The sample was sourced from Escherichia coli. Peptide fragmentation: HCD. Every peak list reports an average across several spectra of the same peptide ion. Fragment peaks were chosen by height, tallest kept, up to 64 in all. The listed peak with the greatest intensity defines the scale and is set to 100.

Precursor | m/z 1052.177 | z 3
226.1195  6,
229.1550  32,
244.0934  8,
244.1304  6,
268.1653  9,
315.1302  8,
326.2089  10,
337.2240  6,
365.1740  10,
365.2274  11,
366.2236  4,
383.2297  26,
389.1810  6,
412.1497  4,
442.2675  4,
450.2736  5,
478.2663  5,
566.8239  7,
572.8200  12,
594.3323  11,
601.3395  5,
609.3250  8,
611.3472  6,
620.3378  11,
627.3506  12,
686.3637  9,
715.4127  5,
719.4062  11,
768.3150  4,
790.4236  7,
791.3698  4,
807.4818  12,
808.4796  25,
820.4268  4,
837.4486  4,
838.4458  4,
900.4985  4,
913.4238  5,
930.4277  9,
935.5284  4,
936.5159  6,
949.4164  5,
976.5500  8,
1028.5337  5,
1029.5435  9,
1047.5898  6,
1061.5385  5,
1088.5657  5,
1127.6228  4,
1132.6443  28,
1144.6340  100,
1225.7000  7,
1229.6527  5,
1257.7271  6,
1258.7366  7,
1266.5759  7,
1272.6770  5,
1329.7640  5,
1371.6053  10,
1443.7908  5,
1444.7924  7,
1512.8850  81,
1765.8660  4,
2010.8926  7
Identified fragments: [(620.3378, "y6"), (719.4062, "y7 +V"), (976.5500, "y10 +GSI"), (1047.5898, "y11 +A"), (1144.6340, "y12 +P"), (572.8200, "y12++"), (1257.7271, "y13 +L"), (1443.7908, "y15 +DA"), (930.4277, "b8"), (949.4164, "b17++"), (2010.8926, "b18 +L"), (1029.5435, "y11-H2O"), (1127.6228, "y12-NH3"), (913.4238, "b8-NH3"), (226.1195, "int. PAG"), (686.3637, "int. PRDAFV"), (1258.7366, "y13 isotope"), (1444.7924, "y15 isotope")]
Peptide call: EDPRDAFVSN(deam)TYDSLDALPAGSIVGTSSLR 0.90
Modified residues: deamidation on N10
Intensity explained: 33%
Bonds covered: 8 of 29
Residues the ladder does not order: E1-V8, S9-L15, D16-A17, G21-I23, G25-R30